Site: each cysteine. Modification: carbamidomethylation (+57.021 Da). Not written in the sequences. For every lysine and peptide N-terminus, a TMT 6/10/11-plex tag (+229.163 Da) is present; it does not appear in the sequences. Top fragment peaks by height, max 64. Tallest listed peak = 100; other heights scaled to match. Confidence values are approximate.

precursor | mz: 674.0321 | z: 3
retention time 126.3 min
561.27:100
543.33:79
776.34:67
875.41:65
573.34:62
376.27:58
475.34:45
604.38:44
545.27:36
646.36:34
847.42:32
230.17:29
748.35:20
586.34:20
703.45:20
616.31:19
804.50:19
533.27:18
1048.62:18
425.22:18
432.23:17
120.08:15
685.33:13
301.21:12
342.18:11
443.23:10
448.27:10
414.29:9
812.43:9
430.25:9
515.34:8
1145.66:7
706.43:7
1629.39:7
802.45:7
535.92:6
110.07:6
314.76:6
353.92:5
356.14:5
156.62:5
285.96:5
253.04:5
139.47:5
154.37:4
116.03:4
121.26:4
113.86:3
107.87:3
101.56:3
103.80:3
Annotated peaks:
immonium F 120.08
intact tag 230.17
b1 301.21
internal PPF 342.18
y1 376.27
b2 430.25
internal PPFT 443.23
y2 475.34
b3 545.27
y8++ 573.34
y3 604.38
b4 616.31
y4 703.45
a5 748.35
b5 776.34
y5 804.50
a6 847.42
b6 875.41
y7 1048.62
y8 1145.66
Call: AEN[Deamidated]ACVPPFTVEVK - firm
Mods: deamidation on N3 | Monoisotopic mass: 2019.0753 Da | Error: -0.4 ppm | Explained intensity: 58% | Bond coverage: 12 of 13 | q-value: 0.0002 | From protein: Glycine amidinotransferase (GATM, A0ABI8A4C5) | Stretches of unproven order: P8-F9

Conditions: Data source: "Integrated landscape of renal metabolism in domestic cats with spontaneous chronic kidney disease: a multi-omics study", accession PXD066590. The sample derives from Felis catus. Sample conditions: material: kidney cortex. enzyme=trypsin. MS used: Orbitrap Fusion Lumos.